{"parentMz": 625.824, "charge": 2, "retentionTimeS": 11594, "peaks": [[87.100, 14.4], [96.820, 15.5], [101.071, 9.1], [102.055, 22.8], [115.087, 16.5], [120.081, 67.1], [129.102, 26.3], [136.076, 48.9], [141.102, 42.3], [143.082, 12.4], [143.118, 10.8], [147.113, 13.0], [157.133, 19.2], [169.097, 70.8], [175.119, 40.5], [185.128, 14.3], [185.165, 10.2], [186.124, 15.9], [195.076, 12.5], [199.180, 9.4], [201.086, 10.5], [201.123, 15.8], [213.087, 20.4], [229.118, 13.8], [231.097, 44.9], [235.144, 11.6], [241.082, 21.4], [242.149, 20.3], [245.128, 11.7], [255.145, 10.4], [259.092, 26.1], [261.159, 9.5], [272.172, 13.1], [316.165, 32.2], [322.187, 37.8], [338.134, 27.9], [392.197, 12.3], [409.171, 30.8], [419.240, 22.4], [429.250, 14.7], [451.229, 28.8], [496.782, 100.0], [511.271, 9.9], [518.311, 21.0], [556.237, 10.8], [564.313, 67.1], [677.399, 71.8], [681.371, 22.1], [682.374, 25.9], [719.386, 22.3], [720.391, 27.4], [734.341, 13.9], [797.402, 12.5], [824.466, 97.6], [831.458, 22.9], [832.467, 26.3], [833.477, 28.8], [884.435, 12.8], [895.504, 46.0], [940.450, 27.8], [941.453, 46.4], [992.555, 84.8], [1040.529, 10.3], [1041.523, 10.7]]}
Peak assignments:
m/z 175.12: y1+ +R
m/z 322.19: y2+ +F
m/z 451.23: y3+ +E
m/z 564.31: y4+ +L
m/z 677.40: y5+ +L
m/z 824.47: y6+ +F
m/z 895.50: y7+ +A
m/z 992.56: y8+ +P
m/z 496.78: y8++
m/z 259.09: b2+ +EE
m/z 241.08: b2-H2O+
m/z 338.13: b3-H2O+
m/z 409.17: b4-H2O+
m/z 556.24: b5-H2O+
m/z 102.06: a1+
m/z 231.10: a2+
m/z 141.10: internal PA-CO
m/z 169.10: internal PA
m/z 261.16: internal FL
m/z 316.17: internal PAF
m/z 429.25: internal PAFL
m/z 120.08: immonium F
Candidates, best first:
#1 EEPAFLLEFR - 0.99
Modifications: none
Chemical formula: C59H87N13O17
Matched intensity: 57%
Backbone bonds with an ion: 8 of 9
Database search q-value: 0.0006

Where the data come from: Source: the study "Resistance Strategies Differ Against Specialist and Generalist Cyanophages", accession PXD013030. Sample conditions: organism: Synechococcus; treatment: cyanophage infection. Protease for the digest: trypsin. Instrument = Q Exactive; fragmentation = HCD.